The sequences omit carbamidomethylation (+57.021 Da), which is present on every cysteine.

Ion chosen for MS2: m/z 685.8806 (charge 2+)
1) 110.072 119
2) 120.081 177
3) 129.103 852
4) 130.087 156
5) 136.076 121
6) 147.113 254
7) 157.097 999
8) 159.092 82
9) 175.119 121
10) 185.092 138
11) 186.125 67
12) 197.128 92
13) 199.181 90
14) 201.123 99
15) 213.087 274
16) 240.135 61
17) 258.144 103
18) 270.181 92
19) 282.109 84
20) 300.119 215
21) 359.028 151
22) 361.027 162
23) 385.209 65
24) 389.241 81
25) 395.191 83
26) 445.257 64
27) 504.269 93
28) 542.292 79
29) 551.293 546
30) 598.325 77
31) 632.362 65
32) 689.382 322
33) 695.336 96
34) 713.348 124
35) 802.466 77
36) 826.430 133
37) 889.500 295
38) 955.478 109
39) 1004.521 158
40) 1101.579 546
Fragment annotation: a1 at 129.10, y1-NH3 at 130.09, y1 at 147.11, b1 at 157.10, int PD-CO at 185.09, int GK at 186.13, int SI at 201.12, int PD at 213.09, y2-H2O at 258.14, b2 at 270.18, int PDS-H2O at 282.11, int PDS at 300.12, y3 at 389.24, y8(2+) at 445.26, y4 at 504.27, y10-H2O(2+) at 542.29, y10(2+) at 551.29, y5 at 632.36, y6 at 689.38, y7 at 802.47, y8 at 889.50, y9 at 1004.52, y10 at 1101.58
Top hit: (carb)-LIPDSIGKDIEK [0.99]
Molecular formula: C60H103N15O21
Mass error: +1.0 ppm
Intensity explained: 75%
Protein: Small ribosomal subunit protein eS1 (RPS3A, P61247)
Observed mass: 1369.747 Da

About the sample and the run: The specimen is from Homo sapiens. The sample: material: lung tissue; clinical group: lung squamous cell carcinoma tumor; method: label-free LC-MS/MS, Q Exactive, basic reversed-phase fractionation; fraction: bRPLC fraction 01. The protease used was trypsin. Acquired with HCD fragmentation.